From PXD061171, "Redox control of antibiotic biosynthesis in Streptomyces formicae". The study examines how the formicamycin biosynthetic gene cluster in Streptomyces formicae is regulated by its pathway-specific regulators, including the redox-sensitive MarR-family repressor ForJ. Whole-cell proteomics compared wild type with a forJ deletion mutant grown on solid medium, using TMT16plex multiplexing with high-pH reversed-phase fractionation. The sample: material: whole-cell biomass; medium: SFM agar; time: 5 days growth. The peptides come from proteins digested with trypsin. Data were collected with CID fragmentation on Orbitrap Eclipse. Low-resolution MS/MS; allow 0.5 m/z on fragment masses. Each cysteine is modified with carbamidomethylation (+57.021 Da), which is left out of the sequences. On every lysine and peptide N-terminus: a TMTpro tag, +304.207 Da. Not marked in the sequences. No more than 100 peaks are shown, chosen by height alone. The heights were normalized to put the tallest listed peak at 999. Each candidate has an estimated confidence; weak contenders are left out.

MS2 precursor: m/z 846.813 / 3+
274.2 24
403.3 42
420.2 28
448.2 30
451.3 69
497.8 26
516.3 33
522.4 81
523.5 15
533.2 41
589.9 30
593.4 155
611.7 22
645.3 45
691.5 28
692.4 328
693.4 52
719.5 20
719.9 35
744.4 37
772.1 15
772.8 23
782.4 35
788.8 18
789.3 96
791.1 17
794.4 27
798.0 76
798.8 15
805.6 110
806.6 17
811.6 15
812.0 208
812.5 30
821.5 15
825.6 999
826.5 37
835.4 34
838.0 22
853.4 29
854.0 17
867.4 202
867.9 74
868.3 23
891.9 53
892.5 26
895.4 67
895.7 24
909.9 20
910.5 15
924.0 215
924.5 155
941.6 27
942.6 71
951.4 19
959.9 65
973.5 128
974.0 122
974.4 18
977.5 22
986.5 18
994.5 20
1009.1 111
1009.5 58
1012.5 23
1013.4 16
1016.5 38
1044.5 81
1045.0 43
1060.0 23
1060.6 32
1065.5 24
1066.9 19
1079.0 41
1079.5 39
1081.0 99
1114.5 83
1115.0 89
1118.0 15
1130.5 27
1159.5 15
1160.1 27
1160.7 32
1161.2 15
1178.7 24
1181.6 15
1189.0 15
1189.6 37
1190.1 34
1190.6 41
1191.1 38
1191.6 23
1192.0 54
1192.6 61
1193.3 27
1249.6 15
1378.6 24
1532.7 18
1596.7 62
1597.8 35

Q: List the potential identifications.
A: DM[Oxidation]VTGAVALAEFAHIVAAK
Probability: 99%

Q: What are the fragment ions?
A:
403.3 → y5^2
420.2 → b1
451.3 → y1
522.4 → y2
523.5 → y2 13C
589.9 → b9^2
593.4 → y3
692.4 → y4
693.4 → y4 13C
805.6 → y5
806.6 → y5 13C
867.4 → b14^2 or a6
895.4 → b6
924.0 → b15^2
942.6 → y6
973.5 → b16^2
994.5 → b7
1009.1 → b17^2
1044.5 → b18^2
1060.0 → y18^2
1065.5 → b8
1178.7 → b9
1249.6 → b10